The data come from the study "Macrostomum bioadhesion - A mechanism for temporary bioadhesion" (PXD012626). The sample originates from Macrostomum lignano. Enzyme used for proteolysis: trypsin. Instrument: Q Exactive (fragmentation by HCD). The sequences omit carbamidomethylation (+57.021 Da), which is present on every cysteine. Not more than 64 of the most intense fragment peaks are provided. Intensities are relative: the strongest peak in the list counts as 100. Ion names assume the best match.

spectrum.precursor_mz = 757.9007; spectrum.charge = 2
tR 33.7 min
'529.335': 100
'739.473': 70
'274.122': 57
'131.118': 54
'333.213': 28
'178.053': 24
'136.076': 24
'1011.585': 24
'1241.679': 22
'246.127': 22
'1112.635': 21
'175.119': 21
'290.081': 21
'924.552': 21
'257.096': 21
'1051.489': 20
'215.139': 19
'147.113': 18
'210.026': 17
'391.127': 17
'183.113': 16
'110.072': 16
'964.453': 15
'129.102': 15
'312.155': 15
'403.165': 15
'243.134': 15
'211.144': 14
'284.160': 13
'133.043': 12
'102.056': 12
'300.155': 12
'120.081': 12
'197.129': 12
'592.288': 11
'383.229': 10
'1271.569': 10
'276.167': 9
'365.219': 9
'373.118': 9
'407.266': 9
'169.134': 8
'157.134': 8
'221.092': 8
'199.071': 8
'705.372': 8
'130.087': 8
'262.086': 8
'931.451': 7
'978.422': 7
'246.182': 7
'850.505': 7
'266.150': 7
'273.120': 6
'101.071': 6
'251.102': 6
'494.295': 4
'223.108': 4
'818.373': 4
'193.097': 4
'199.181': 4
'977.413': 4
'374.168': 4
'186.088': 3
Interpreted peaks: {"147.11": "y1", "246.18": "y2", "333.21": "y3", "529.34": "y5", "739.47": "y7", "924.55": "y9", "1011.59": "y10", "1112.64": "y11", "1241.68": "y12", "274.12": "b2", "403.17": "b3", "129.10": "y1-H2O", "130.09": "y1-NH3", "850.51": "y8-NH3", "246.13": "a2", "169.13": "int PV-CO", "186.09": "int GQ", "197.13": "int PV", "211.14": "int PL", "262.09": "int CE-CO", "266.15": "int PVS-H2O", "273.12": "int SGQ", "284.16": "int PVS", "290.08": "int CE", "373.12": "int CET-H2O", "374.17": "int TSGQ", "383.23": "int PVSV", "391.13": "int CET", "407.27": "int PLPV", "494.30": "int PLPVS", "101.07": "Q immonium", "102.06": "E immonium", "133.04": "C(cam) immonium"}
Likeliest peptide: LCETSGQPLPVSVK
Estimated probability: 0.99
Not ruled out: none found
Mods: only the fixed ones
Chemical formula: C65H111N17O22S
Calculated mass: 1513.7810 Da
Precursor mass error: +3.8 ppm
Intensity explained: 60%
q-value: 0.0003